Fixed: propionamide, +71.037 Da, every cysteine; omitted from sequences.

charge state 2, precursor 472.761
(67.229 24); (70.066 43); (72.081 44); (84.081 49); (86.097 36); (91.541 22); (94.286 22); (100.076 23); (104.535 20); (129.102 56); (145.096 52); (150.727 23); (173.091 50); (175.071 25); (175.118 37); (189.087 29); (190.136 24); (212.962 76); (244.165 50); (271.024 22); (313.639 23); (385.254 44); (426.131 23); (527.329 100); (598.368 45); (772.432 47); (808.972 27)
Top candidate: ATSSAAAPLR
ID confidence: firm, 99%
Alternative assignments: n/a
Modifications: none | Elemental formula: C39H69N13O14 | Share of listed intensity explained: 49% | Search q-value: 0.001 | Protein's organism: Bos taurus | Neutral mass: 943.507 Da
Peak annotations:
y5	527.329
a2	145.096
b2	173.091
y8	772.432
y6	598.368
y3	385.254
P immonium	70.066
y1	175.118
L/I immonium	86.097
internal TS	189.087
internal SS	175.071

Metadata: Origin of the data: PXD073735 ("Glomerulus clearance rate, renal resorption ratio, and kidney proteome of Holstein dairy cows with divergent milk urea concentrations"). Organism(s): Bos taurus. The sample: strain: German Holstein; material: kidney cortex and medulla; medium: total mixed ration, 15% crude protein. Enzyme used for proteolysis: trypsin. The mass spectrometer used for acquisition was Q Exactive HF.